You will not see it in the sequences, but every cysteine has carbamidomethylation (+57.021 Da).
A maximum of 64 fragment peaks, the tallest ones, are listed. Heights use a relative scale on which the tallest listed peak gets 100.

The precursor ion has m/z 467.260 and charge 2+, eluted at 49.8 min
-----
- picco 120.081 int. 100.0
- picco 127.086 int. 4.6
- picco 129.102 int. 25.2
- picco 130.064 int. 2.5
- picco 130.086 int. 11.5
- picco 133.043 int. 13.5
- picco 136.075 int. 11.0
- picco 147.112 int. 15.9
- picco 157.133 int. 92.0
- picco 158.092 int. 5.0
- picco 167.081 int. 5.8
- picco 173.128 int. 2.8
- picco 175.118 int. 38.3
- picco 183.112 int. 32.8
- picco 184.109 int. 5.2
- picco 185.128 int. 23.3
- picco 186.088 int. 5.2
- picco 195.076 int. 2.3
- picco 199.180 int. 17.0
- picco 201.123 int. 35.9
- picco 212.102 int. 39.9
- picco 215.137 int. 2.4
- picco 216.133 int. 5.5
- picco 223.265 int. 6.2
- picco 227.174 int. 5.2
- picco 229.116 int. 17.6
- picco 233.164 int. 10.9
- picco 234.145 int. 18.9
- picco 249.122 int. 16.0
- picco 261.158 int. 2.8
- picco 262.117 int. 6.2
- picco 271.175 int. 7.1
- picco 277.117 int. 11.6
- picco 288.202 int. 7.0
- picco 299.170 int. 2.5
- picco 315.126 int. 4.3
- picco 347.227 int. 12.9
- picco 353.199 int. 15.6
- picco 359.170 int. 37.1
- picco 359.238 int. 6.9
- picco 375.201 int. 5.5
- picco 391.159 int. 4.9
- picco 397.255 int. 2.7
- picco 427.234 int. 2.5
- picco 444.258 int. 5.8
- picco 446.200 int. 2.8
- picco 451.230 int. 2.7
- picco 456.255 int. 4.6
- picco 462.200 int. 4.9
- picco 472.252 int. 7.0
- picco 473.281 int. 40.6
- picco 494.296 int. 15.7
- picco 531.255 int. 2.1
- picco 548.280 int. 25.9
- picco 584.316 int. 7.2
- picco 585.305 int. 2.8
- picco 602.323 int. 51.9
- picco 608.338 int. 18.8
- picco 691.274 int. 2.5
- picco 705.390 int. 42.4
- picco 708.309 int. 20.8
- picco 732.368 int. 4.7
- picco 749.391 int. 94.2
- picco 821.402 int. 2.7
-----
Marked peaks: 120.081 F immonium, 749.391 y(6), 157.133 a(2), 602.323 y(5), 473.281 y(4), 175.118 y(1), 185.128 b(2), 249.122 internal FE-CO, 277.117 internal FE, 233.164 internal LF-CO, 584.316 y(5)-H2O, 271.175 y(2)-NH3, 288.202 y(2), 359.238 y(3), 375.201 y(6)++, 186.088 internal NA, 158.092 y(1)-NH3, 391.159 internal FEN, 462.200 internal FENA, 732.368 y(6)-NH3, 456.255 y(4)-NH3, 261.158 internal LF, 299.170 internal NAI
Top candidate: ALFENAIR
Probability: 99%
PTMs: none | Formula: C42H68N12O12 | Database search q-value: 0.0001 | Source protein: Nuclear exosome regulator NRDE2 (Nrde2, Q80XC6) | Species: Mus musculus | Observed mass: 932.505 Da | Residues the ladder does not order: A1-L2

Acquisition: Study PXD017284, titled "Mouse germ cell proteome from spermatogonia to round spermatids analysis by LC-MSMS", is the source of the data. The sample was taken from Mus musculus. The sample: material: male germ cells; fraction: fraction 3. enzyme=trypsin. Acquired on Q Exactive HF with HCD.